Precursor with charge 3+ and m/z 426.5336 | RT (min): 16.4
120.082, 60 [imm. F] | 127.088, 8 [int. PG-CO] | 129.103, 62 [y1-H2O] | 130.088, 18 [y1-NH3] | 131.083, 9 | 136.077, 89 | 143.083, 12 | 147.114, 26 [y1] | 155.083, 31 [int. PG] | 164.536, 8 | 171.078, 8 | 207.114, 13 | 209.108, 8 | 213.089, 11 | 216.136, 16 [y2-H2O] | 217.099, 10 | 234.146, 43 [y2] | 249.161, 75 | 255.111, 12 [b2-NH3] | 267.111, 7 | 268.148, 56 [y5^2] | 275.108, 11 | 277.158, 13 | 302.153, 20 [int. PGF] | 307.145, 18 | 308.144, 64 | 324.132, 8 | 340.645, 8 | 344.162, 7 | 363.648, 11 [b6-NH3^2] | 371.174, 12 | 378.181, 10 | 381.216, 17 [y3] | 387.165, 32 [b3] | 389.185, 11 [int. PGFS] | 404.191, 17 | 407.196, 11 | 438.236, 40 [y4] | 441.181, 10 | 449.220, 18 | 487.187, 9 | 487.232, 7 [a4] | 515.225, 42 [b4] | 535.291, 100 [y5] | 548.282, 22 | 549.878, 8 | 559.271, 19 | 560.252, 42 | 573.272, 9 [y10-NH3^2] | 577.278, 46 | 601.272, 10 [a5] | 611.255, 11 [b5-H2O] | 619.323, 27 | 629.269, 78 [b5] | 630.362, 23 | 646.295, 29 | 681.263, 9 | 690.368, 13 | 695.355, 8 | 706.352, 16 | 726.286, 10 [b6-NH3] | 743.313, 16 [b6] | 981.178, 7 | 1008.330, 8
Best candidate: DRDQNNPGFSK
Confidence in the match: 99%
Modified residues: none
Chemical formula: C52H80N18O20
Monoisotopic mass: 1276.5796 Da
Bonds covered: 8 of 10
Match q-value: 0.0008
Source protein: Protein PRRC2C-like (LOC113493000, A0A7E5VE28)
Organism: Trichoplusia ni
Precursor neutral mass: 1276.579 Da
Order not shown by the fragments: D1-D3

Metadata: Origin (species): Trichoplusia ni. Conditions of this sample: strain: High Five cells; material: purified recombinant human UBR4/KCMF1/CALM1 complex with copurified insect proteins; extract: HisTrap affinity and size-exclusion purification. The proteins were cleaved with trypsin. Measured on Orbitrap Exploris 480 (HCD).